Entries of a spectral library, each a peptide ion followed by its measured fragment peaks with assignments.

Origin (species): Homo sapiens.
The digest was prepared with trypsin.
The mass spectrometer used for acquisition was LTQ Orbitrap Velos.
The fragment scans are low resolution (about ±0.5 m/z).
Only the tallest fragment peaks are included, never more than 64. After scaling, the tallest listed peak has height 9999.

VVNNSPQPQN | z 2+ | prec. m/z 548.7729
313.20   148
358.09   8647 (y3)
358.98   1778 (y3 M+1)
427.18   908 (b4)
465.66   195
467.53   170
468.21   227 (y4-H2O)
470.16   224
470.79   585
473.52   177
475.01   200
475.66   150
476.91   357
482.65   1113
483.18   805
486.23   222 (y4)
488.86   210
491.22   156
496.41   196
503.01   374
505.09   350
506.13   207
508.34   341
508.92   239
509.95   155
511.52   207
512.16   143
512.96   221
514.20   3132 (b5)
515.26   1041 (b5 M+1)
517.48   199
519.16   142
521.97   162
526.59   277
527.68   310
528.76   278
530.05   139
531.06   1128
531.93   937
532.72   216
533.99   162
537.12   233
539.10   266
539.67   4848
540.20   9418 (p-H2O++)
540.76   3984
583.23   3979 (y5)
584.18   1207 (y5 M+1)
585.21   139
593.16   149
670.27   919 (y6)
671.30   389 (y6 M+1)
722.35   410 (b7-NH3)
723.27   396
739.34   9999 (b7)
740.30   3969 (b7 M+1)
741.04   334
768.46   148
784.19   440
898.35   150
947.42   167
948.28   148
964.43   2416 (b9)
965.43   892 (b9 M+1)
Match confidence: 0.99

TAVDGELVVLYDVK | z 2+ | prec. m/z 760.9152
226.97   223
246.06   467 (y2)
272.03   293 (b3)
361.13   3928 (y3)
387.15   707 (b4)
426.02   240 (b5-H2O)
444.22   236 (b5)
523.29   214
524.22   9999 (y4)
525.16   1136 (y4 M+1)
555.18   743 (b6-H2O)
573.21   1714 (b6)
574.17   351 (b6 M+1)
587.22   238
637.30   6977 (y5)
638.20   767 (y5 M+1)
665.81   541 (y12-H2O++)
668.27   1334 (b7-H2O)
669.19   410 (b7-H2O M+1)
674.80   4365 (y12++)
675.36   1011
686.25   2927 (b7)
687.21   608 (b7 M+1)
736.36   7748 (y6)
737.29   1752 (y6 M+1)
743.15   242
751.93   3242 (p-H2O++)
767.33   1200 (b8-H2O)
784.76   381
785.35   4614 (b8)
786.48   576 (b8 M+1)
825.37   208
835.41   4702 (y7)
836.33   1160 (y7 M+1)
866.49   884 (b9-H2O)
884.39   4758 (b9)
885.33   1122 (b9 M+1)
898.36   433
899.51   230
948.55   3557 (y8)
949.52   881 (y8 M+1)
979.47   1711 (b10-H2O)
980.48   414
996.78   459
997.47   8398 (b10)
998.48   1440 (b10 M+1)
1077.52   970 (y9)
1078.54   514 (y9 M+1)
1134.54   2551 (y10)
1135.57   603 (y10 M+1)
1142.43   1083 (b11-H2O)
1143.33   238 (b11-H2O M+1)
1160.05   318
1160.55   5820 (b11)
1161.61   1165 (b11 M+1)
1202.63   220
1249.63   4113 (y11)
1250.53   1461 (y11 M+1)
1275.54   1572 (b12)
1276.38   504 (b12 M+1)
1348.67   1380 (y12)
1349.65   646 (y12 M+1)
1374.67   2228 (b13)
1375.66   698 (b13 M+1)
Match confidence: 0.99